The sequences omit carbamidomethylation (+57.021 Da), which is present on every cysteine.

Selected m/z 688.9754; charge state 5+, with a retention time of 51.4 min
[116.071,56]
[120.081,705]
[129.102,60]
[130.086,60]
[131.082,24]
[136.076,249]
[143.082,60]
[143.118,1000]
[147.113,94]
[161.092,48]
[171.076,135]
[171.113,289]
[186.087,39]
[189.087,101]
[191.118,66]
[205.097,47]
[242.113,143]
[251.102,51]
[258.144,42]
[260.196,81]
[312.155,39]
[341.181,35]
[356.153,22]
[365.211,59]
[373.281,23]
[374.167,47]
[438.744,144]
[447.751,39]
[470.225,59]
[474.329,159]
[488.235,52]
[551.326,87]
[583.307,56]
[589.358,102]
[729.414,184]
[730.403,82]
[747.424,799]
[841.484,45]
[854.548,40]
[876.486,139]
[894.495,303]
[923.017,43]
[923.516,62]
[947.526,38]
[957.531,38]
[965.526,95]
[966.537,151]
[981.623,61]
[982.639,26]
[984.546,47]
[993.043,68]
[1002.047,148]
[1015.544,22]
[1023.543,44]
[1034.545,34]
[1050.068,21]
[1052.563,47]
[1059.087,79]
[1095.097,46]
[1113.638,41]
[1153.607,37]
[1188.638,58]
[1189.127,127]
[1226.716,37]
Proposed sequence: AVSTANPLLRIFIQKKEEADYSAFGTDTLIK via the M+1 peak
Confidence: 0.90
PTMs: none
Elemental formula: C156H251N39O48
Calculated monoisotopic mass: 3438.8399 Da
Bonds covered: 11 of 30
Observed mass: 3439.841 Da (M+1 peak)
Order taken from the database: A1-V2, T4-Y21, G25-T26
Fragment annotation:
[116.071,56] (?)
[120.081,705] (immonium F)
[129.102,60] (y1-H2O)
[130.086,60] (y1-NH3)
[131.082,24] (?)
[136.076,249] (immonium Y)
[143.082,60] (?)
[143.118,1000] (a2)
[147.113,94] (y1)
[161.092,48] (ST-CO internal)
[171.076,135] (ST-H2O internal)
[171.113,289] (b2)
[186.087,39] (AN internal)
[189.087,101] (ST internal)
[191.118,66] (?)
[205.097,47] (FG internal)
[242.113,143] (?)
[251.102,51] (YS internal)
[258.144,42] (b3)
[260.196,81] (y2)
[312.155,39] (?)
[341.181,35] (b4-H2O)
[356.153,22] (?)
[365.211,59] (y7-H2O++)
[373.281,23] (y3)
[374.167,47] (STAN internal)
[438.744,144] (y8-H2O++)
[447.751,39] (y8++)
[470.225,59] (?)
[474.329,159] (y4)
[488.235,52] (?)
[551.326,87] (?)
[583.307,56] (?)
[589.358,102] (y5)
[729.414,184] (y7-H2O)
[730.403,82] (y7-NH3)
[747.424,799] (y7)
[841.484,45] (?)
[854.548,40] (?)
[876.486,139] (y8-H2O)
[894.495,303] (y8)
[923.017,43] (?)
[923.516,62] (?)
[947.526,38] (y9-H2O)
[957.531,38] (?)
[965.526,95] (y9)
[966.537,151] (y9 M+1)
[981.623,61] (?)
[982.639,26] (?)
[984.546,47] (?)
[993.043,68] (?)
[1002.047,148] (?)
[1015.544,22] (?)
[1023.543,44] (?)
[1034.545,34] (y10-H2O)
[1050.068,21] (?)
[1052.563,47] (y10)
[1059.087,79] (?)
[1095.097,46] (?)
[1113.638,41] (?)
[1153.607,37] (?)
[1188.638,58] (?)
[1189.127,127] (?)
[1226.716,37] (?)

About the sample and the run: The sample under study is from Homo sapiens. Cleaved with trypsin. Precursor fragmentation: HCD.